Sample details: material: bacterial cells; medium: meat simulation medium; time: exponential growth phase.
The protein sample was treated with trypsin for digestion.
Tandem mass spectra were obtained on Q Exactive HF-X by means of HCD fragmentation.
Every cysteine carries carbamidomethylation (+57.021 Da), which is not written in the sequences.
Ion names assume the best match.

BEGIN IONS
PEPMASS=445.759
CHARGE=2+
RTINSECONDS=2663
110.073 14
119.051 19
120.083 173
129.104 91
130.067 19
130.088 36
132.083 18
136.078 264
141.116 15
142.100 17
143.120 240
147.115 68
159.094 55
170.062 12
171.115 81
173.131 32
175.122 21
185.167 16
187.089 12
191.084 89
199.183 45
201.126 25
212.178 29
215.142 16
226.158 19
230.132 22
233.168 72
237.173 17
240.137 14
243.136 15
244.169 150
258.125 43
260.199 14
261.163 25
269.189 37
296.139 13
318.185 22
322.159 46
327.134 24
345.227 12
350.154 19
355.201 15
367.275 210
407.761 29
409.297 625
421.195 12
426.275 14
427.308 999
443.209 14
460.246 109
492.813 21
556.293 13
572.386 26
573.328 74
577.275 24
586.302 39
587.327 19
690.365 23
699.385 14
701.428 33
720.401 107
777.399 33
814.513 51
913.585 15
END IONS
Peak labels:
147.115: y1+
244.169: y2+
460.246: y4+
573.328: y5+
720.401: y6+
171.115: b2+
318.185: b3+
129.104: y1-H2O+
130.088: y1-NH3+
226.158: y2-H2O+
355.201: y3-H2O+
143.120: a2+
120.083: Imm-F
Putative peptide: GLFISEPK
Certainty: 98%
Alternatives: none in contention
PTMs: none; Theoretical neutral mass: 889.4909 Da; Bonds covered: 5 of 7; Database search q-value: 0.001; Neutral mass: 889.503 Da; Stretches of unproven order: G1-L2, S5-E6
Likely co-fragmented peptide: YWAVLEKPTVK (3+, m/z 445.26): b2+ 350.154, b3+ 421.195, y5+ 572.386, y6+ 701.428, y7+ 814.513, y8+ 913.585